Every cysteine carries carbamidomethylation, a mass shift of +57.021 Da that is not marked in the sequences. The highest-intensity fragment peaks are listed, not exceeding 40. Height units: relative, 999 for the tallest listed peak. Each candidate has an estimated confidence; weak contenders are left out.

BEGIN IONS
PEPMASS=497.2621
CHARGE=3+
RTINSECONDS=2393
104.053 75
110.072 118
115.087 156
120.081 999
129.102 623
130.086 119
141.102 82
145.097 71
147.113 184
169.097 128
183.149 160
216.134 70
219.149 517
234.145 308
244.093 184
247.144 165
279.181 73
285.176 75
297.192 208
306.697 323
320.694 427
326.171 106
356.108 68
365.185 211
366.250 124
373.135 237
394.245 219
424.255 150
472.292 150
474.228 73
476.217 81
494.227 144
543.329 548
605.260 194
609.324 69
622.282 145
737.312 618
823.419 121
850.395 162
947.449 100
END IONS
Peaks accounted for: 147.113 [y1], 234.145 [y2], 365.185 [y3], 494.227 [y4], 622.282 [y5], 737.312 [y6], 850.395 [y7], 947.449 [y8], 474.228 [y8^2], 247.144 [b2], 472.292 [b4], 543.329 [b5], 320.694 [b6^2], 129.102 [y1-H2O], 130.086 [y1-NH3], 216.134 [y2-H2O], 476.217 [y4-H2O], 605.260 [y5-NH3], 219.149 [a2], 141.102 [int(PA-CO)], 169.097 [int(PA)], 244.093 [int(DQ)], 297.192 [int(KPA)], 326.171 [int(PID)], 373.135 [int(DQE)], 394.245 [int(KPAP)], 104.053 [imm. M], 120.081 [imm. F]
Sequences that fit: {"FVKPAPIDQEMSK": 0.99}
Calculated mass: 1488.7647 Da
Precursor mass error: -0.1 ppm
Bonds covered: 10 of 12
From protein: Serine--tRNA ligase, cytoplasmic (sars1, A0A8P4GMJ5)
Protein positions: 475-487

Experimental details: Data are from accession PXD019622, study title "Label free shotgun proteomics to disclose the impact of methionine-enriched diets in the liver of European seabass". Biological source: Dicentrarchus labrax. Sample conditions: material: liver; time: 85 days of feeding. The proteins underwent trypsin digestion. The mass spectrometer used for acquisition was Q Exactive.